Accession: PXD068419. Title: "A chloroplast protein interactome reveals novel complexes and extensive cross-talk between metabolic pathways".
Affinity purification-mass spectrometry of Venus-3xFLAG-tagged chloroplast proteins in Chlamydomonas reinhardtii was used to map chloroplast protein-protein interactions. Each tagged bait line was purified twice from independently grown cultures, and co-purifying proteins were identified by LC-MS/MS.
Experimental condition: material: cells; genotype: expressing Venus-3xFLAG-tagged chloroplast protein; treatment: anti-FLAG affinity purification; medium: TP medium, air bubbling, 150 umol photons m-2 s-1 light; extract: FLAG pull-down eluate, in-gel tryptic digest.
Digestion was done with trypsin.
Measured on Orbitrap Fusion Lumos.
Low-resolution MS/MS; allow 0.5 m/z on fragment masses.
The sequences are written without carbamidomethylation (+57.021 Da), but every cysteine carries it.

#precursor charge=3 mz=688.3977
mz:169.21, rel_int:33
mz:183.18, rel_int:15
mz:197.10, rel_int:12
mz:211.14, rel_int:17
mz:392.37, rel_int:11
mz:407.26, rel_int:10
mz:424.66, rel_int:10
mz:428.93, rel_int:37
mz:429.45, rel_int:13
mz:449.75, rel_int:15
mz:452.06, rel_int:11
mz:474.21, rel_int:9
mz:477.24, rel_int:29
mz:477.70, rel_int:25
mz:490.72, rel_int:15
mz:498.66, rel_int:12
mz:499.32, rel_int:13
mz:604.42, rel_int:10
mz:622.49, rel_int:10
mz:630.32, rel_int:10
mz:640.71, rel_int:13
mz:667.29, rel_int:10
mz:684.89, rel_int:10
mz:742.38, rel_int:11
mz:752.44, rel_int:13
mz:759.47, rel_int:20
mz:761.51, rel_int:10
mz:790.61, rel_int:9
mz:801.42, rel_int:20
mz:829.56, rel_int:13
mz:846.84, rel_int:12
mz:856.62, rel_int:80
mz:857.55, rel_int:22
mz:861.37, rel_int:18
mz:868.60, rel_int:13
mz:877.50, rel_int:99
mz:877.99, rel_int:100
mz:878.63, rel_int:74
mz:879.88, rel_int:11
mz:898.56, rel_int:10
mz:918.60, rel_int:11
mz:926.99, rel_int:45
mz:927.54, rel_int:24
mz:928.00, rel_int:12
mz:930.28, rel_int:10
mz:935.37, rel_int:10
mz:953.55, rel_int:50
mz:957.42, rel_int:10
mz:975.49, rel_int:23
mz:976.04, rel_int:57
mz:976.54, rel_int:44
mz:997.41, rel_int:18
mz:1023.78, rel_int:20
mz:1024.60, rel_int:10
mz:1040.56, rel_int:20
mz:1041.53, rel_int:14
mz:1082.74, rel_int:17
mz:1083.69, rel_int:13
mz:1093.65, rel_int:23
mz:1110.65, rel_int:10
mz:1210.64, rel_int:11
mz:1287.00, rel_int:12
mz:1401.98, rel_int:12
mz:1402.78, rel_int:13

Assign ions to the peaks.
y6	759.47
y7 +P	856.62
y7++	428.93
y8 +P	953.55
y8++	477.24
y9 +S	1040.56
y15++	877.99
y16++ +V	926.99
y17++ +P	976.04
b2 +IP	211.14
b4 +VP	407.26
b10	1110.65
b11++ +P	604.42
y15-H2O++	868.60
b10-NH3	1093.65
a2	183.18
y7 iso1	857.55
y9 iso1	1041.53

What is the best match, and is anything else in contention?
* IPVPVRDFVSPPQMIVIR | 0.99

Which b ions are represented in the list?
b2, b4, b10 and b11.

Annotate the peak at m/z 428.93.
The signal at m/z 428.93 is annotated y7++: the last 7 residues (PQMIVIR), charge 2+.